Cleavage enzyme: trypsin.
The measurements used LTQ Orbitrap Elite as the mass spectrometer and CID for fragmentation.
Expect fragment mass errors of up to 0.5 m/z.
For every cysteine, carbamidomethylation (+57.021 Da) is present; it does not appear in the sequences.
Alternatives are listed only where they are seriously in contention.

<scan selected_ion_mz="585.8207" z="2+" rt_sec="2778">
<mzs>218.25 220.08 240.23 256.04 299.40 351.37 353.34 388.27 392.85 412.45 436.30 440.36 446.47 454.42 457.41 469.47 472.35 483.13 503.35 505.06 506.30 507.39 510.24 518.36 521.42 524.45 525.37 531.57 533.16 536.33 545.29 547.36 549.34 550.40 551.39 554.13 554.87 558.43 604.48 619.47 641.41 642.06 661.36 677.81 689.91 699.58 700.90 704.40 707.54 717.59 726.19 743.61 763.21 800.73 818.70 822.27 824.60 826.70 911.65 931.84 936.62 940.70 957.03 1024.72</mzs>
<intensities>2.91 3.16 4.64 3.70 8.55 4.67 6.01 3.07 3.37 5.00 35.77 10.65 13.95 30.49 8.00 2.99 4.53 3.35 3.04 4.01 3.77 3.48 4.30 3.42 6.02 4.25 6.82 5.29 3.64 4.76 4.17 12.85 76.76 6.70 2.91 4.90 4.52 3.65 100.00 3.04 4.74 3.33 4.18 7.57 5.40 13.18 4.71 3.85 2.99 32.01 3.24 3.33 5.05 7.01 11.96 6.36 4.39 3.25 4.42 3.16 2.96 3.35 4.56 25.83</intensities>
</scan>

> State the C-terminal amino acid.
K, that is, lysine.

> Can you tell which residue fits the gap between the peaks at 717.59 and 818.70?
The residue matching the gap of 101.11 is threonine (T), residue mass 101.05.

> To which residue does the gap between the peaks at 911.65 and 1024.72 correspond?
They sit 113.07 apart, and that matches leucine or isoleucine (L/I) (residue mass 113.08).

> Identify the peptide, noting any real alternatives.
(pyro)-QQLTLGTDAIK (confident, 99%)

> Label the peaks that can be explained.
y4 446.47, y5 547.36, y6 604.48, y7 717.59, y8 818.70, b2 240.23, b3 353.34, b4 454.42, b9 911.65, b10 1024.72, y7-H2O 699.58, b4-H2O 436.30, b7-H2O 707.54

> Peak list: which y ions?
y4, y5, y6, y7 and y8.

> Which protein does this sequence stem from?
Period circadian protein (per, P07663), residues 838 to 848 (shared; other genes: 1).

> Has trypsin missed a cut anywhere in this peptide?
There are none.